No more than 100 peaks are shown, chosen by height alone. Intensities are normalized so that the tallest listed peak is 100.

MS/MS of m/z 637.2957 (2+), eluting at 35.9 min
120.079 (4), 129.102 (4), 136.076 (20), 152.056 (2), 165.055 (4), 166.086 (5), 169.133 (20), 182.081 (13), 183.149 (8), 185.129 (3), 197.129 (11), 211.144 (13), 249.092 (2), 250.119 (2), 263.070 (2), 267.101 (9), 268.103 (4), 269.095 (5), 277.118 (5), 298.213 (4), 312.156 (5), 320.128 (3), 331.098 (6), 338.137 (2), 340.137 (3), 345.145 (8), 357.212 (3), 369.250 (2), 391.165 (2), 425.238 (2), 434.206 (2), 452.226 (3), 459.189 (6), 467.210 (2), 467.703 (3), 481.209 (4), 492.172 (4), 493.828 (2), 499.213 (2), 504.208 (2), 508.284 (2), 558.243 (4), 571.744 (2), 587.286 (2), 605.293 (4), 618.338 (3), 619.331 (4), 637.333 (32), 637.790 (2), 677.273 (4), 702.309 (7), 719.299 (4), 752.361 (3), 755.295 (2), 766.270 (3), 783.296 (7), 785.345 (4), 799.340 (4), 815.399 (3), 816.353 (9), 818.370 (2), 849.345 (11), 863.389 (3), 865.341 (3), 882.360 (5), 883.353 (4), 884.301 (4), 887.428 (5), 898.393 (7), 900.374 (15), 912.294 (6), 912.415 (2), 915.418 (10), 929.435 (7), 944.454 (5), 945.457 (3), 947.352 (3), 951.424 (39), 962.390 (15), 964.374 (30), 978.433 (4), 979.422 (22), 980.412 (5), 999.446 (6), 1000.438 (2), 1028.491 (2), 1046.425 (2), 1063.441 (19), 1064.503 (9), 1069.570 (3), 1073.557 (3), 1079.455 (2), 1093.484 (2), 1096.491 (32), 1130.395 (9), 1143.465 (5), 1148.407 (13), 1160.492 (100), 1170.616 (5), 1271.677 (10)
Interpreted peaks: y1 +Y = 182.081, y2 +Y = 345.145, y3 +N = 459.189, y5 +KD = 702.309, y6 +M(ox) = 849.345, y7 +D = 964.374, y8 +V = 1063.441, y9 +P = 1160.492, b2 +IP = 211.144, b4 +VD = 425.238, b7 +M(ox)KD = 815.399, b8 +N = 929.435, y6-CH4SO = 785.345, y7-CH4SO = 900.374, y7-NH3 = 947.352, y8-CH4SO = 999.446, y9-CH4SO = 1096.491, y9-NH3 = 1143.465, y9-H2O(2+) = 571.744, b8-NH3 = 912.415, a2 = 183.149, prec-CH4SO(2+) = 605.293, int(PVD) = 312.156, int(DM(ox)K) = 391.165, int(PVDM(ox)K) = 587.286, immonium Y = 136.076
Shortlist:
1) IPVDM(ox)KDNYY, probability 99%
Precursor error: +5.7 ppm
Backbone bonds with an ion: 8 of 9
From protein: Ankyrin repeat and EF-hand domain-containing protein 1 (ANKEF1, Q9NU02)
Taxon: Homo sapiens
Neutral mass: 1272.577 Da
Residues the ladder does not order: K6-D7

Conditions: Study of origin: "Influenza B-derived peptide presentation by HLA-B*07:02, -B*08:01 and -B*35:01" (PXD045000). Organism(s): Homo sapiens. Experimental condition: strain: C1R.B*35:01; material: B-lymphoblastoid cells; genotype: transfected with HLA-B*35:01; treatment: uninfected; extract: HLA class I peptides immunopurified with W6/32 antibody; fraction: pool 6. Digestion enzyme: none used. Run on Q Exactive.